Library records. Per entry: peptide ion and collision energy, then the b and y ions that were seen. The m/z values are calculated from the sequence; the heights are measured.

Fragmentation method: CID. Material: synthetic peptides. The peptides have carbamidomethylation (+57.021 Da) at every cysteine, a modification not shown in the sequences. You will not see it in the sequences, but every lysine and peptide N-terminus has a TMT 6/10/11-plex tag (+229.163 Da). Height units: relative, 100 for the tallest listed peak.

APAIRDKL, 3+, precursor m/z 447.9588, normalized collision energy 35
738.482   1 <b5>
605.887   6 <b7^2>
604.387   11 <y3>
582.381   8 <b4>
521.335   8 <y7^2>
489.360   42 <y2>
472.808   1 <y6^2>
469.297   16 <b3>
437.290   5 <y5^2>
427.258   100 <b6^2>
398.260   3 <b2>
380.748   2 <y4^2>
301.207   6 <b1>

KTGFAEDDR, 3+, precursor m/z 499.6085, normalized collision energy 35
752.321   1 <y6>
661.853   23 <b8^2>
605.253   13 <y5>
604.340   100 <b7^2>
546.826   4 <b6^2>
482.305   3 <b5^2>
446.786   1 <b4^2>
405.173   1 <y3>
290.146   24 <y2>
175.119   8 <y1>

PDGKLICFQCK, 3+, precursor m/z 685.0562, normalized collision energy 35
1197.632   3 <y7>
1084.548   5 <y6>
1082.697   3 <b6>
971.464   20 <y5>
969.613   3 <b5>
863.973   4 <y10^2>
856.529   2 <b4>
839.446   7 <b10^2>
811.433   13 <y4>
806.459   100 <y9^2>
777.949   3 <y8^2>
759.431   15 <b9^2>
695.402   5 <b8^2>
664.365   12 <y3>
621.868   12 <b7^2>
542.778   4 <y6^2>
541.852   31 <b6^2>
536.306   14 <y2>
499.271   2 <b3>
486.236   2 <y5^2>
485.310   21 <b5^2>
442.250   43 <b2>
428.768   6 <b4^2>
376.276   8 <y1>

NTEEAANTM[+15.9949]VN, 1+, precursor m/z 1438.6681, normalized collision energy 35
1306.615   100 <b10>
1207.546   32 <b9>
1060.511   33 <b8>
959.463   34 <b7>
845.420   32 <b6>
774.383   25 <b5>
703.346   26 <b4>
574.303   10 <b3>
445.261   2 <b2>

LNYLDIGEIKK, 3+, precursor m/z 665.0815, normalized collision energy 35
1260.704   4 <b9>
1147.620   9 <b8>
1145.766   3 <y6>
1032.682   9 <y5>
1018.577   3 <b7>
975.660   1 <y4>
961.556   6 <b6>
848.472   81 <b5>
846.618   4 <y3>
825.995   22 <y10^2>
809.484   9 <b10^2>
768.974   13 <y9^2>
733.534   18 <y2>
687.442   13 <y8^2>
620.361   10 <b3>
573.387   100 <y6^2>
516.845   21 <y5^2>
488.334   6 <y4^2>
457.297   9 <b2>
423.812   31 <y3^2>
376.276   12 <y1>
343.254   9 <b1>

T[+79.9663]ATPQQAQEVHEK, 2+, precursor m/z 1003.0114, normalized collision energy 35
1629.747   6 <b12>
1594.839   18 <y12>
1523.802   11 <y11>
1500.705   5 <b11>
1422.754   100 <y10>
1363.646   8 <b10>
1325.701   1 <y9>
1264.577   7 <b9>
1197.642   4 <y8>
1135.535   3 <b8>
1069.584   15 <y7>
936.439   20 <b6>
870.488   15 <y5>
815.377   12 <b12^2>
808.380   6 <b5>
797.923   8 <y12^2>
762.404   2 <y11^2>
741.446   24 <y4>
711.881   12 <y10^2>
680.322   5 <b4>
642.377   32 <y3>
599.325   2 <y8^2>
583.269   7 <b3>
505.318   15 <y2>
482.221   3 <b2>
411.184   14 <b1>
376.276   28 <y1>

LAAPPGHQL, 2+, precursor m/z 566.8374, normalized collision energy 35
873.514   18 <b7>
790.421   1 <y8>
736.456   10 <b6>
719.383   2 <y7>
648.346   16 <y6>
582.381   3 <b4>
551.294   3 <y5>
501.290   100 <b8^2>
485.328   22 <b3>
437.261   29 <b7^2>
414.291   4 <b2>
397.219   3 <y3>
343.254   2 <b1>
260.160   3 <y2>